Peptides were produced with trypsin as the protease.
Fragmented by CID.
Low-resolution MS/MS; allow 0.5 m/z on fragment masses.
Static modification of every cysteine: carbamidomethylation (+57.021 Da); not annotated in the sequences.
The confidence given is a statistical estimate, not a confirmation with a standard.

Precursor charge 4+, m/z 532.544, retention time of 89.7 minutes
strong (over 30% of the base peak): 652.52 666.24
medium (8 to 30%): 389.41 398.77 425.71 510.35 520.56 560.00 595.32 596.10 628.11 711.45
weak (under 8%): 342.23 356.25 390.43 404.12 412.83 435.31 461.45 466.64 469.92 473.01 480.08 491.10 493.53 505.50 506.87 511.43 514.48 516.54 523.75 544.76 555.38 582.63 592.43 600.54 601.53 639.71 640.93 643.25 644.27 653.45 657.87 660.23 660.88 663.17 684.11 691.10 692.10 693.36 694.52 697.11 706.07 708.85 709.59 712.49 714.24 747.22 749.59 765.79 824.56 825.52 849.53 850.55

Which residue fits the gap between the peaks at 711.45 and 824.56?
The gap is 113.11, which matches leucine or isoleucine (L/I), residue mass 113.08.

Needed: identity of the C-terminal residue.
Lysine (K).

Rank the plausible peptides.
MNK(+8.01)TDLINAVAEQADLTK(+8.01)K(+8.01)
Match probability: 99%
Alternative assignments: -

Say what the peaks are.
510.35  y9++
560.00  y10++
595.32  y11++
652.52  y12++
628.11  y17+++
666.24  y18+++
711.45  b6
824.56  b7
712.49  b6 isotope
825.52  b7 isotope

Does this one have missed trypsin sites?
Missed cleavages: none.